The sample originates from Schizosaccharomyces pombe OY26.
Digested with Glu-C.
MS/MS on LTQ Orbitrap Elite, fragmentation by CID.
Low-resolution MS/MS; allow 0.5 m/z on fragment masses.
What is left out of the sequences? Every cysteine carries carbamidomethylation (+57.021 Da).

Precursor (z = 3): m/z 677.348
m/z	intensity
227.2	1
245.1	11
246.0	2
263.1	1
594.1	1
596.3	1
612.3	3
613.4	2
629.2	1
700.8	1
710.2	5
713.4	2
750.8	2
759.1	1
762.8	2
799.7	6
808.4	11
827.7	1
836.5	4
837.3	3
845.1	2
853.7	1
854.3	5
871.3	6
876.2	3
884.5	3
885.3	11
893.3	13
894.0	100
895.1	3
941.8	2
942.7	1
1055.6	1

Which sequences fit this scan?
YVLKYKDYLMTPVGNPE, very strong

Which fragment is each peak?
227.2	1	?
245.1	11	y2
246.0	2	?
263.1	1	?
594.1	1	?
596.3	1	?
612.3	3	y6
613.4	2	?
629.2	1	?
700.8	1	?
710.2	5	b11^2+
713.4	2	y7
750.8	2	?
759.1	1	?
762.8	2	?
799.7	6	?
808.4	11	b13^2+
827.7	1	?
836.5	4	b14^2+
837.3	3	?
845.1	2	?
853.7	1	?
854.3	5	?
871.3	6	?
876.2	3	?
884.5	3	?
885.3	11	b15-NH3^2+
893.3	13	b15^2+ or b7-NH3
894.0	100	?
895.1	3	?
941.8	2	?
942.7	1	?
1055.6	1	?

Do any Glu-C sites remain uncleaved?
There are none.